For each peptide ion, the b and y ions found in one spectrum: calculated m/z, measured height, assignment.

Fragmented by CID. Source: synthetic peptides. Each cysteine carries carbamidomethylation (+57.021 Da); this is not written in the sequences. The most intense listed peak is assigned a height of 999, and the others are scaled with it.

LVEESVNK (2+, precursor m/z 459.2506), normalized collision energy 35
- 147.113, 4 "y1"
- 213.160, 292 "b2"
- 224.132, 1 "y4^2"
- 261.156, 23 "y2"
- 342.202, 40 "b3"
- 353.174, 16 "y6^2"
- 360.224, 14 "y3"
- 402.709, 14 "y7^2"
- 447.256, 48 "y4"
- 471.245, 15 "b4"
- 558.277, 13 "b5"
- 576.299, 110 "y5"
- 657.345, 12 "b6"
- 705.341, 999 "y6"
- 771.388, 10 "b7"
- 804.410, 49 "y7"

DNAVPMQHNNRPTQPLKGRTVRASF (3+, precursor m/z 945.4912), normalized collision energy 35
- 301.114, 23 "b3"
- 324.155, 1 "y3"
- 400.183, 4 "b4"
- 447.200, 2 "b8^2"
- 447.251, 2 "y8^2"
- 480.257, 3 "y4"
- 497.235, 1 "b5"
- 504.222, 1 "b9^2"
- 511.299, 2 "y9^2"
- 561.243, 1 "b10^2"
- 567.841, 1 "y10^2"
- 579.325, 3 "y5"
- 616.367, 12 "y11^2"
- 628.276, 1 "b6"
- 639.294, 1 "b11^2"
- 680.373, 12 "y6"
- 680.396, 12 "y12^2"
- 687.820, 5 "b12^2"
- 730.920, 3 "y13^2"
- 756.334, 1 "b7"
- 779.447, 47 "y14^2"
- 836.474, 5 "y7"
- 857.497, 7 "y15^2"
- 893.393, 17 "b8"
- 893.495, 17 "y8"
- 907.442, 999 "b16^2"
- 914.519, 12 "y16^2"
- 971.540, 9 "y17^2"
- 1000.000, 1 "b18^2"
- 1007.436, 3 "b9"
- 1021.590, 5 "y9"
- 1040.070, 17 "y18^2"
- 1078.051, 9 "b19^2"
- 1104.099, 6 "y19^2"
- 1121.479, 4 "b10"
- 1128.574, 3 "b20^2"
- 1134.674, 1 "y10"
- 1169.619, 7 "y20^2"
- 1178.109, 2 "b21^2"
- 1218.146, 212 "y21^2"
- 1231.727, 4 "y11"
- 1267.680, 8 "y22^2"
- 1277.580, 7 "b11"
- 1291.678, 1 "b23^2"
- 1335.194, 1 "b24^2"
- 1359.786, 1 "y12"
- 1360.220, 1 "y24^2"
- 1374.633, 1 "b12"
- 1460.833, 1 "y13"
- 1475.681, 1 "b13"
- 1557.886, 2 "y14"
- 1603.739, 1 "b14"
- 1700.792, 1 "b15"
- 1713.987, 1 "y15"
- 1813.876, 1 "b16"
- 1828.030, 1 "y16"
- 1941.971, 1 "b17"
- 1942.073, 1 "y17"
- 1998.993, 1 "b18"

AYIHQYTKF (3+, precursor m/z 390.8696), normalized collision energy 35
- 166.086, 104 "y1"
- 198.118, 1 "y3^2"
- 235.108, 169 "b2"
- 243.129, 5 "b4^2"
- 294.181, 5 "y2"
- 307.158, 5 "b5^2"
- 343.679, 17 "y5^2"
- 348.192, 12 "b3"
- 412.208, 58 "y6^2"
- 439.214, 3 "b7^2"
- 468.751, 999 "y7^2"
- 485.251, 8 "b4"
- 503.261, 17 "b8^2"
- 550.282, 164 "y8^2"
- 558.292, 6 "y4"
- 613.309, 1 "b5"
- 686.351, 8 "y5"
- 776.373, 1 "b6"
- 823.410, 2 "y6"
- 877.420, 1 "b7"

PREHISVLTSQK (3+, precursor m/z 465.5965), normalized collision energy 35
- 147.113, 19 "y1"
- 254.161, 22 "b2"
- 260.635, 122 "b4^2"
- 275.171, 28 "y2"
- 288.671, 23 "y5^2"
- 317.177, 517 "b5^2"
- 338.205, 29 "y6^2"
- 360.693, 496 "b6^2"
- 362.203, 100 "y3"
- 383.204, 17 "b3"
- 410.227, 320 "b7^2"
- 438.263, 174 "y8^2"
- 463.251, 4 "y4"
- 506.793, 9 "y9^2"
- 517.293, 71 "b9^2"
- 520.263, 999 "b4"
- 560.809, 69 "b10^2"
- 571.314, 29 "y10^2"
- 576.335, 485 "y5"
- 624.838, 126 "b11^2"
- 633.347, 150 "b5"
- 649.365, 9 "y11^2"
- 675.404, 381 "y6"
- 720.379, 35 "b6"
- 762.436, 823 "y7"
- 819.447, 73 "b7"
- 875.520, 28 "y8"
- 932.531, 11 "b8"
- 1033.579, 1 "b9"

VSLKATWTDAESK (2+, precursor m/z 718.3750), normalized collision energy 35
- 234.145, 157 "y2"
- 300.192, 13 "b3"
- 363.187, 30 "y3"
- 418.693, 5 "y7^2"
- 428.287, 103 "b4"
- 434.225, 251 "y4"
- 444.253, 24 "b8^2"
- 469.217, 17 "y8^2"
- 499.324, 185 "b5"
- 504.735, 11 "y9^2"
- 537.285, 6 "b10^2"
- 549.251, 120 "y5"
- 568.783, 300 "y10^2"
- 600.372, 97 "b6"
- 625.325, 311 "y11^2"
- 645.322, 27 "b12^2"
- 650.299, 210 "y6"
- 668.841, 258 "y12^2"
- 786.451, 89 "b7"
- 836.378, 299 "y7"
- 887.499, 58 "b8"
- 937.426, 702 "y8"
- 1002.525, 205 "b9"
- 1008.463, 999 "y9"
- 1073.563, 40 "b10"
- 1136.558, 121 "y10"
- 1202.605, 216 "b11"
- 1249.642, 33 "y11"
- 1289.637, 51 "b12"
- 1336.674, 5 "y12"

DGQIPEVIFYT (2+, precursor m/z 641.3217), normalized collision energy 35
- 283.129, 176 "y2"
- 301.114, 254 "b3"
- 414.198, 412 "b4"
- 430.197, 146 "y3"
- 511.251, 118 "b5"
- 543.281, 260 "y4"
- 640.294, 4 "b6"
- 642.350, 27 "y5"
- 739.362, 353 "b7"
- 771.392, 117 "y6"
- 852.446, 490 "b8"
- 868.445, 999 "y7"
- 981.529, 34 "y8"
- 999.515, 237 "b9"
- 1109.588, 2 "y9"
- 1162.578, 162 "b10"
- 1166.609, 7 "y10"

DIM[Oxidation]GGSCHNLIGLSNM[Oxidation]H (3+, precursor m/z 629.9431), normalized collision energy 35
- 209.081, 3 "y3^2"
- 229.118, 36 "b2"
- 303.112, 8 "y2"
- 309.139, 12 "y5^2"
- 337.650, 25 "y6^2"
- 376.154, 75 "b3"
- 394.192, 45 "y7^2"
- 417.155, 65 "y3"
- 433.175, 19 "b4"
- 437.663, 36 "b8^2"
- 450.734, 9 "y8^2"
- 490.197, 23 "b5"
- 494.684, 37 "b9^2"
- 504.187, 222 "y4"
- 507.755, 49 "y9^2"
- 551.226, 445 "b10^2"
- 576.285, 109 "y10^2"
- 577.229, 149 "b6"
- 607.768, 522 "b11^2"
- 617.271, 109 "y5"
- 636.279, 77 "b12^2"
- 656.300, 63 "y11^2"
- 674.293, 999 "y6"
- 692.821, 257 "b13^2"
- 699.816, 32 "y12^2"
- 728.327, 113 "y13^2"
- 736.337, 120 "b14^2"
- 737.259, 31 "b7"
- 756.838, 656 "y14^2"
- 787.377, 221 "y7"
- 793.359, 20 "b15^2"
- 830.355, 660 "y15^2"
- 866.876, 28 "b16^2"
- 874.318, 15 "b8"
- 900.461, 18 "y8"
- 988.361, 17 "b9"
- 1014.504, 12 "y9"
- 1101.445, 93 "b10"
- 1151.563, 2 "y10"
- 1214.529, 12 "b11"
- 1271.551, 6 "b12"
- 1311.593, 1 "y11"
- 1384.635, 1 "b13"

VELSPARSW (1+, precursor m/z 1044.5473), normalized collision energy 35
- 292.129, 1 "y2"
- 342.202, 3 "b3"
- 429.234, 9 "b4"
- 448.230, 9 "y3"
- 519.267, 5 "y4"
- 526.287, 5 "b5"
- 597.324, 10 "b6"
- 616.320, 82 "y5"
- 703.352, 49 "y6"
- 753.425, 199 "b7"
- 816.436, 999 "y7"
- 840.457, 82 "b8"
- 945.479, 11 "y8"

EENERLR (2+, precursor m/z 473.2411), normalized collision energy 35
- 175.119, 384 "y1"
- 259.092, 49 "b2"
- 287.177, 59 "y4^2"
- 288.203, 217 "y2"
- 344.198, 923 "y5^2"
- 408.720, 999 "y6^2"
- 444.304, 358 "y3"
- 502.178, 43 "b4"
- 573.347, 41 "y4"
- 658.279, 179 "b5"
- 687.390, 36 "y5"
- 771.363, 213 "b6"
- 816.432, 8 "y6"

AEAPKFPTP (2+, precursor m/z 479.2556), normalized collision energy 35
- 201.087, 207 "b2"
- 217.118, 14 "y2"
- 249.140, 14 "b5^2"
- 272.124, 198 "b3"
- 295.171, 5 "y5^2"
- 314.171, 82 "y3"
- 343.697, 69 "y6^2"
- 379.216, 194 "y7^2"
- 421.724, 292 "b8^2"
- 443.737, 107 "y8^2"
- 461.239, 999 "y4"
- 497.272, 189 "b5"
- 589.334, 44 "y5"
- 644.340, 35 "b6"
- 686.387, 404 "y6"
- 741.393, 41 "b7"
- 757.424, 249 "y7"
- 842.441, 546 "b8"

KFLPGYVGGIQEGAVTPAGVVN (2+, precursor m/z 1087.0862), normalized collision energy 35
- 331.198, 1 "y3"
- 388.219, 8 "y4"
- 389.255, 110 "b3"
- 459.256, 15 "y5"
- 486.307, 2 "b4"
- 543.329, 11 "b5"
- 556.309, 485 "y6"
- 580.827, 11 "b11^2"
- 645.348, 20 "b12^2"
- 657.357, 401 "y7"
- 706.392, 80 "b6"
- 709.377, 8 "b14^2"
- 756.425, 67 "y8"
- 805.461, 244 "b7"
- 809.435, 38 "b16^2"
- 827.462, 35 "y9"
- 857.962, 44 "b17^2"
- 862.482, 88 "b8"
- 884.484, 132 "y10"
- 893.480, 121 "b18^2"
- 919.504, 40 "b9"
- 921.991, 163 "b19^2"
- 971.525, 661 "b20^2"
- 1013.526, 84 "y11"
- 1021.060, 934 "b21^2"
- 1032.588, 335 "b10"
- 1141.585, 106 "y12"
- 1160.646, 110 "b11"
- 1254.669, 32 "y13"
- 1289.689, 188 "b12"
- 1311.690, 24 "y14"
- 1346.710, 73 "b13"
- 1368.712, 170 "y15"
- 1417.747, 157 "b14"
- 1467.780, 50 "y16"
- 1516.816, 797 "b15"
- 1617.864, 999 "b16"
- 1630.844, 13 "y17"
- 1687.865, 14 "y18"
- 1714.916, 14 "b17"
- 1784.918, 233 "y19"
- 1785.953, 184 "b18"
- 1842.975, 7 "b19"
- 1898.002, 13 "y20"
- 1942.043, 9 "b20"